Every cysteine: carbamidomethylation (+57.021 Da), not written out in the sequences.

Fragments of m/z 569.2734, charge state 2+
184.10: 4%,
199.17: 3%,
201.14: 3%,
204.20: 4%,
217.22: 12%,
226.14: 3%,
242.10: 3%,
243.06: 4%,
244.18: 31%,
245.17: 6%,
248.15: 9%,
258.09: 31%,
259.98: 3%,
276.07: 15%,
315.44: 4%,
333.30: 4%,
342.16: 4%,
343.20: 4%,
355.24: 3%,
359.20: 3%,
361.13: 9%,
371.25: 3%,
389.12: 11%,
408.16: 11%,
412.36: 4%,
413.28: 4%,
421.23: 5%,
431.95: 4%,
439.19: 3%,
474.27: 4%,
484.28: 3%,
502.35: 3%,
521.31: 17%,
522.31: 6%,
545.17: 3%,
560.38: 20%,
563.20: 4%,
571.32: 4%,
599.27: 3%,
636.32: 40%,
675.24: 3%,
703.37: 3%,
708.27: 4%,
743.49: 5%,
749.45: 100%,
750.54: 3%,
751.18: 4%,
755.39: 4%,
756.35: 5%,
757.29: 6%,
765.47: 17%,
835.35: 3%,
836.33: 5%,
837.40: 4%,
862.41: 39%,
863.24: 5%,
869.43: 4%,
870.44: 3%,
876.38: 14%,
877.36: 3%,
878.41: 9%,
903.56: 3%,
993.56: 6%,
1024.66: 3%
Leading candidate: QMEISCLTR
Probability: 95%
Modifications: only the fixed ones | Elemental formula: C45H80N14O16S2 | Monoisotopic mass: 1136.5318 Da | Bond coverage: 4 of 8 | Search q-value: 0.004 | Protein: Centromere-associated protein E (Cenpe, Q6RT24) | Residues: 1335-1343 | Measured neutral mass: 1136.532 Da | Peptide ends: one end was not made by the enzyme
Assigned peaks:
242.10	b2-H2O
243.06	b2-NH3
276.07	y2
361.13	a3
389.12	b3
474.27	a4
484.28	b4-H2O
502.35	b4
560.38	prec-H2O(2+)
571.32	b5-H2O
636.32	y5
749.45	y6
750.54	y6 M+1
862.41	b7
863.24	b7 M+1
878.41	y7

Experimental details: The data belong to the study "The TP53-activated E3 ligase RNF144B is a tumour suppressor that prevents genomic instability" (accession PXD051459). The analysed material came from Mus musculus. Sample details: material: oncogene-expressing (E1A, HRas G12V) mouse embryonic fibroblasts; genotype: control shRNA (Renilla); medium: DMEM with 10% FBS. Digestion was done with trypsin. These are HCD spectra acquired on Orbitrap Eclipse. Expect fragment mass errors of up to 0.5 m/z.